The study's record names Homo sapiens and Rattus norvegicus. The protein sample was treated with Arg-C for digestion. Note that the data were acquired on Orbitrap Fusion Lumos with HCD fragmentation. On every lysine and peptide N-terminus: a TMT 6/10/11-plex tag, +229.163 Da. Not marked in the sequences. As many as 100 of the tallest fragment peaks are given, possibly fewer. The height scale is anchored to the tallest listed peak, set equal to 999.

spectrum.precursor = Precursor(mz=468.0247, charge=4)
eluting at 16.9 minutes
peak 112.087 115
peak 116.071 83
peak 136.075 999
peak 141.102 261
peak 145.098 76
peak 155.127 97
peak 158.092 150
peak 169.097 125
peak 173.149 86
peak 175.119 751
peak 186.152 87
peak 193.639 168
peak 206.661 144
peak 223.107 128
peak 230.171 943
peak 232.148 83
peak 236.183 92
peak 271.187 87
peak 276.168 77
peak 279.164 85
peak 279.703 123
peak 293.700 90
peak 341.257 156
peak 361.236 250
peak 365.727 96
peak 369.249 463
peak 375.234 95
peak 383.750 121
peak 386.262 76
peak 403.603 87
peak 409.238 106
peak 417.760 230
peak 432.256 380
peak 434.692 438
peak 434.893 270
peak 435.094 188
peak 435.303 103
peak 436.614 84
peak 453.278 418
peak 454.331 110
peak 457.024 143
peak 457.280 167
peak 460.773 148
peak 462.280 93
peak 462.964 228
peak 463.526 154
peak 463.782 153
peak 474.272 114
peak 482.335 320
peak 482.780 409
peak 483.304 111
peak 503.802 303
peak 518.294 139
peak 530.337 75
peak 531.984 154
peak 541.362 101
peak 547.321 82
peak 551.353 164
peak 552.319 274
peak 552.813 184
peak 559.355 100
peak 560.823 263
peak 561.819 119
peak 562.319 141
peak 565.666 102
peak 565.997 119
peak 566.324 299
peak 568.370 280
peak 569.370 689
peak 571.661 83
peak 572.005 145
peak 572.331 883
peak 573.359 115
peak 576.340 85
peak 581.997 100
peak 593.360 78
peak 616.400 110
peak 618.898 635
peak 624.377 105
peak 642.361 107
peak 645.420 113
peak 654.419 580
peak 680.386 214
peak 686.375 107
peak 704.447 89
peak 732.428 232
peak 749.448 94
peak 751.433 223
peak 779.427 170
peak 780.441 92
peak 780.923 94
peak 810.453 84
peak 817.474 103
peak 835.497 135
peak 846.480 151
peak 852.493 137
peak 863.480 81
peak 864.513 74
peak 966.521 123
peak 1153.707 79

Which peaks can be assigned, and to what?
imm(Y): 136.075
intact tag: 230.171
y1+: 175.119
b3-NH3+: 569.370
y6++: 453.278
b6++: 482.780
b5++: 432.256
b2-NH3+: 482.335
y7++: 503.802
b3-H2O+: 568.370
y8-NH3++: 552.319
y8++: 560.823
b4-NH3+: 732.428
y5++: 417.760
b8-H2O++: 552.813
b1++: 193.639
precursor-H2O++++: 463.526
b10+++: 531.984
b5-NH3+: 846.480
y1-NH3+: 158.092
b8++ isotope: 562.319
b7++: 518.294
b11+++ isotope: 565.997
b8++: 561.819
internal NKT: 573.359
imm(R-NH3): 112.087
b6-NH3++: 474.272
y3-NH3+: 616.400
y9++: 642.361
y5-NH3++: 409.238
y5-NH3+: 817.474
b11+++: 565.666
y4-NH3++: 365.727
b4++: 375.234
b4+: 749.448
b3++: 293.700
y2+: 276.168

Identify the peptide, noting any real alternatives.
1. RLSYNTASNKTR (confident)

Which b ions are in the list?
b1, b3, b4, b5, b6, b7, b8, b10 and b11.